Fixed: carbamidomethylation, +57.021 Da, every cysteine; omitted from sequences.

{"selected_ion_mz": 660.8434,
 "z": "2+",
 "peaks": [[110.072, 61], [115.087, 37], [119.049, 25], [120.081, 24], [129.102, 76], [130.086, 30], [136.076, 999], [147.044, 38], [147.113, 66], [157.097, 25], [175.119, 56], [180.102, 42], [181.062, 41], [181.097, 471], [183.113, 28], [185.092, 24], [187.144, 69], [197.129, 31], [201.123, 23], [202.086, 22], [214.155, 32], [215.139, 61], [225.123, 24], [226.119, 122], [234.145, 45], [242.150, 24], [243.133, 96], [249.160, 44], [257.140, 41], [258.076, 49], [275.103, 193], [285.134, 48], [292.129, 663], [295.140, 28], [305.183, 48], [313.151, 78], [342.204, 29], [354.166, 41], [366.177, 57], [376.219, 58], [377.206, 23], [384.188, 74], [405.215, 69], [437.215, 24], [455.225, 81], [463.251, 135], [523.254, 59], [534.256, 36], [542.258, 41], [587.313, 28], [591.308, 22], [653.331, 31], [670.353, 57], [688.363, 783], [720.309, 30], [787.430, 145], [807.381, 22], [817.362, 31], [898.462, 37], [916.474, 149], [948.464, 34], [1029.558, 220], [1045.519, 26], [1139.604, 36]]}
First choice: YQIEVPQSAASK [0.99]
Modifications: none; Share of listed intensity explained: 74%; Cleavages seen: 10 of 11; Source protein: SFRICE_012170 (SFRICE_012170, A0A2H1VUW7); Organism: Spodoptera frugiperda
Identified fragments:
ion	m/z
y1-18	129.102
y1-17	130.086
imm(Y)	136.076
y1	147.113
int VP	197.129
int QI-28	214.155
int IE-28	215.139
int IE-18	225.123
int PQ	226.119
y2	234.145
int QI	242.150
int IE	243.133
b2-17	275.103
b2	292.129
int PQS-18	295.140
y3	305.183
int PQS	313.151
int IEV	342.204
y4	376.219
int PQSA	384.188
b3	405.215
int PQSAA	455.225
y5	463.251
b4	534.256
int PQSAAS	542.258
y6	591.308
y7-18	670.353
y7	688.363
y8	787.430
y9-18	898.462
y9	916.474
y10	1029.558
y11-18	1139.604

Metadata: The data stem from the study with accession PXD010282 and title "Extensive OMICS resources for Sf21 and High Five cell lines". Species in the dataset: Spodoptera frugiperda and Trichoplusia ni. Sample conditions: strain: Sf21; material: cells; extract: tryptic peptides, high pH reversed-phase prefractionated; method: MaxQuant Andromeda peak list, HCD FTMS. Protease used: trypsin. Fragments with a clear isotope pattern were recalculated as singly charged ions.